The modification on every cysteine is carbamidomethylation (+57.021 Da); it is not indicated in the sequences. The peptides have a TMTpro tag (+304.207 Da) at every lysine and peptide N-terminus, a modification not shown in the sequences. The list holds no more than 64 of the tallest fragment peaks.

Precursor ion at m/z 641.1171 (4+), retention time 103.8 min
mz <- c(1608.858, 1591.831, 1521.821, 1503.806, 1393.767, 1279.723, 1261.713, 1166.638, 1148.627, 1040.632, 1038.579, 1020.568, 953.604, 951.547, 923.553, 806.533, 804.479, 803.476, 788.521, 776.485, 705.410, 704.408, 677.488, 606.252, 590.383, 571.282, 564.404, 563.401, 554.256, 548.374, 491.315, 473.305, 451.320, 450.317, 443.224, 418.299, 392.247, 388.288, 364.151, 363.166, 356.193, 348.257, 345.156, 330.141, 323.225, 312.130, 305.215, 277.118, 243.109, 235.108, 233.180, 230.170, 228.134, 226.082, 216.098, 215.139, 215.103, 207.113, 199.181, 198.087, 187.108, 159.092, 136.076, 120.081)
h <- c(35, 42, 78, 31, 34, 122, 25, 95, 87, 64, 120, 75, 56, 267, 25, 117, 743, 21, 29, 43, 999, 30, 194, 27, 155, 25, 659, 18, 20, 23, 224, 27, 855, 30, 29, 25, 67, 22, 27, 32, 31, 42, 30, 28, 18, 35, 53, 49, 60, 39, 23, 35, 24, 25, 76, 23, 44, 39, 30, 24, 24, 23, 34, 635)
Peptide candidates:
1. SVVDVFSQLNQSFEIIK 99%
Elemental formula: C105[13C]14H191N23[15N]4O34
Calculated mass: 2560.4398 Da
Error: -0.2 ppm
Backbone bonds with an ion: 16 of 16
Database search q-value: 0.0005
Measured neutral mass: 2560.439 Da
Peptide ends: one end was not made by the enzyme
Order not shown by the fragments: none
Labelled peaks: b4 at 705.410, y1 at 451.320, b5 at 804.479, y2 at 564.404, imm(F) at 120.081, b6 at 951.547, b2 at 491.315, y3 at 677.488, b3 at 590.383, b9 at 1279.723, b7 at 1038.579, y4 at 806.533, b8 at 1166.638, b8-H2O at 1148.627, b11 at 1521.821, int SQ at 216.098, b7-H2O at 1020.568, b1 at 392.247, y6 at 1040.632, int NQ at 243.109, y5 at 953.604, intact tag at 305.215, int FE at 277.118, int VD at 215.103, a5 at 776.485, b12-NH3 at 1591.831, int FS-CO at 207.113, int FS at 235.108, int NQS-H2O at 312.130, b12 at 1608.858, b10 at 1393.767, int FSQ at 363.166, int QLN at 356.193, b11-H2O at 1503.806, int FSQ-H2O at 345.156, y4-H2O at 788.521, int SQLN at 443.224, int NQS at 330.141, int SFE at 364.151, b2-H2O at 473.305, b9-H2O at 1261.713, a6 at 923.553, int VD-CO at 187.108, int LN at 228.134, int SQ-H2O at 198.087

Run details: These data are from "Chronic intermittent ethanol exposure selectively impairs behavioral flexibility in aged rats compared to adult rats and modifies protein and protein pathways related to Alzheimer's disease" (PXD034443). The sample analysed here came from Rattus norvegicus. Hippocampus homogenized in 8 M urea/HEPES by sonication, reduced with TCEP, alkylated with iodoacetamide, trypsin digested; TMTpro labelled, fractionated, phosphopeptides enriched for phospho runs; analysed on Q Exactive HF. Experimental condition: material: hippocampus; time: aged (70 weeks old at start); tmt mix: ethanol gavage and water gavage rats; fraction: 5. The proteins had been digested by trypsin. Instrument of acquisition: Q Exactive HF.